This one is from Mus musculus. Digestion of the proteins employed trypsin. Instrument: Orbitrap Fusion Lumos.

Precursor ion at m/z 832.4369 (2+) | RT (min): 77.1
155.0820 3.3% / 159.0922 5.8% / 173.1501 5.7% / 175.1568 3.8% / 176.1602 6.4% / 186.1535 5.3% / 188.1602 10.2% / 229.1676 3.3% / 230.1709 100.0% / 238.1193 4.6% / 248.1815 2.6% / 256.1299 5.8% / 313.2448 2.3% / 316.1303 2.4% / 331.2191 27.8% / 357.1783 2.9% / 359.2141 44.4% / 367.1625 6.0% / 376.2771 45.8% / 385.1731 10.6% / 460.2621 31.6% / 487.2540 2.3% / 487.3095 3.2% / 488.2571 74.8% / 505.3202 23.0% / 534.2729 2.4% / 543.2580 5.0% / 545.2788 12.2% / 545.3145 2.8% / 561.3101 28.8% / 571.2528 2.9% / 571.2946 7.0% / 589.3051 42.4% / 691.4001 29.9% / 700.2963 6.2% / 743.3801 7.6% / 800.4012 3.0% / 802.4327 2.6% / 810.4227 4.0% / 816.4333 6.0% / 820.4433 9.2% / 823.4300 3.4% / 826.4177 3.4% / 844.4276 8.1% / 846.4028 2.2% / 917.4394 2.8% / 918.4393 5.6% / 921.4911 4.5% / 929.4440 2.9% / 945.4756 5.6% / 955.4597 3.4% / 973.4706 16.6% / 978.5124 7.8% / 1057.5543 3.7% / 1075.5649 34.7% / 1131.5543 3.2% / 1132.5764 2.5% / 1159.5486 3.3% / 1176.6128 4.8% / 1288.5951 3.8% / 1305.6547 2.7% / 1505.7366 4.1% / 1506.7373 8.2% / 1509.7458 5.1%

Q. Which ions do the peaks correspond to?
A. y1 +K(+229.16) (376.2771) | y2 +E (505.3202) | y3 +W (691.4001) | y4 +E (820.4433) | y5 +T (921.4911) | y6 +G (978.5124) | y7 +P (1075.5649) | y8 +T (1176.6128) | y9 +E (1305.6547) | b1 +(+229.16)-E (359.2141) | b2 +E (488.2571) | b3 +T (589.3051) | b5 +PG (743.3801) | b6 +T (844.4276) | b7 +E (973.4706) | b8 +W (1159.5486) | b9 +E (1288.5951) | y2-H2O (487.3095) | y4-H2O (802.4327) | y7-H2O (1057.5543) | b3-H2O (571.2946) | b6-H2O (826.4177) | b7-H2O (955.4597) | a1 (331.2191) | a2 (460.2621) | a3 (561.3101) | a6 (816.4333) | a7 (945.4756) | a8 (1131.5543) | p-H2O++ (823.4300) | int. PG (155.0820) | int. TPG-H2O (238.1193) | int. TPG (256.1299) | int. EW (316.1303) | int. TPGT (357.1783) | int. ETPG (385.1731) | int. PGTEW (571.2528) | int. PGTEWE (700.2963) | imm. W (159.0922) | tag ion (230.1709)

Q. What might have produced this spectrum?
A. (+229.16)-EETPGTEWEK(+229.16) - confident, 99%

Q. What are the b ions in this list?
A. b1, b2, b3, b5, b6, b7, b8 and b9.

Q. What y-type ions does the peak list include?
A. y1, y2, y3, y4, y5, y6, y7, y8 and y9.

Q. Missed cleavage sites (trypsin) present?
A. None.